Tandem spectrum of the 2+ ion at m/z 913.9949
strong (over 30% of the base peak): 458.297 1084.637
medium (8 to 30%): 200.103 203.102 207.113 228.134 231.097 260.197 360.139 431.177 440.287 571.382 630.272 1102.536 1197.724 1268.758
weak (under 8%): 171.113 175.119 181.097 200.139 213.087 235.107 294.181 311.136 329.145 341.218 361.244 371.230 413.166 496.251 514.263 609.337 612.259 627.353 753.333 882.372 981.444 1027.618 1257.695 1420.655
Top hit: TEEAQALGGGQTLIPTLK
Reliability: secure
Close rivals: none
PTMs: none | Bond coverage: 11 of 17 | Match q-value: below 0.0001 | From protein: Carbon monoxide dehydrogenase, medium subunit, putative (SPO1520, Q5LT94) | Taxon: Ruegeria pomeroyi | Neutral mass: 1825.975 Da
Assigned peaks: internal LG (171.113), internal AQ (200.103), a2 (203.102), b2-18 (213.087), internal LGG (228.134), b2 (231.097), y2 (260.197), internal EAQ-18 (311.136), internal EAQ (329.145), b3 (360.139), y3 (361.244), b4-18 (413.166), b4 (431.177), y4-18 (440.287), y4 (458.297), y5 (571.382), b6-18 (612.259), b6 (630.272), y10 (1027.618), y11 (1084.637), y12 (1197.724), y13 (1268.758)

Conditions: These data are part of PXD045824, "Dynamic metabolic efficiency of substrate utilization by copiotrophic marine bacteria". The study's record names Alteromonas macleodii and Ruegeria pomeroyi DSS-3. Recorded for this sample: strain: DSS-3; material: cells; medium: glucose + acetate. Peptides were produced with trypsin as the protease. The instrument was Orbitrap Fusion.